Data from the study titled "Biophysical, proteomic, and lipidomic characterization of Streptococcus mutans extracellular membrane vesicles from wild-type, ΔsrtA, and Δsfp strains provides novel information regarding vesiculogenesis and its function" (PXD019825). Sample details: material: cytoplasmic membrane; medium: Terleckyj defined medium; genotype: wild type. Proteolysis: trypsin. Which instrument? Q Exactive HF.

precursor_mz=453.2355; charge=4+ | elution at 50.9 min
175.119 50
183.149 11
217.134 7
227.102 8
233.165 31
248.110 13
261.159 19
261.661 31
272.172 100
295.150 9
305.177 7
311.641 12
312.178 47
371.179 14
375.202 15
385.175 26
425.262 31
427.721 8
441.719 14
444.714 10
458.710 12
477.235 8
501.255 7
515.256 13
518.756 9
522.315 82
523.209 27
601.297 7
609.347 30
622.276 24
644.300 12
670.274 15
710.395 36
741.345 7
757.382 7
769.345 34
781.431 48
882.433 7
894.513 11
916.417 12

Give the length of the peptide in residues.
It has 15 residues.

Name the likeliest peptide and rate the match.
{"FPQC[+57.0215]HVFIATSPIHR": "near certain"}

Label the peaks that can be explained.
y1+: 175.119
a2+: 217.134
FI-CO internal: 233.165
FI internal: 261.159
y4++: 261.661
y2-NH3+: 295.150
y5++: 305.177
y2+: 312.178
b6++: 385.175
y3+: 425.262
b7++: 458.710
b8++: 515.256
y4+: 522.315
PQC[+57.0215]H internal: 523.209
b10++: 601.297
y5+: 609.347
PQC[+57.0215]HV internal: 622.276
b5+: 670.274
y6+: 710.395
a6+: 741.345
b6+: 769.345
y7+: 781.431
y8+: 894.513
b7+: 916.417

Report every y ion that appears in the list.
y1, y2, y3, y4, y5, y6, y7 and y8.

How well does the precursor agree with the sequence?
The calculated m/z equals 453.2359; accordingly, the error equals -0.9 ppm.

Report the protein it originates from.
2-isopropylmalate synthase (leuA, A0AAX1K392), residues 92 to 106.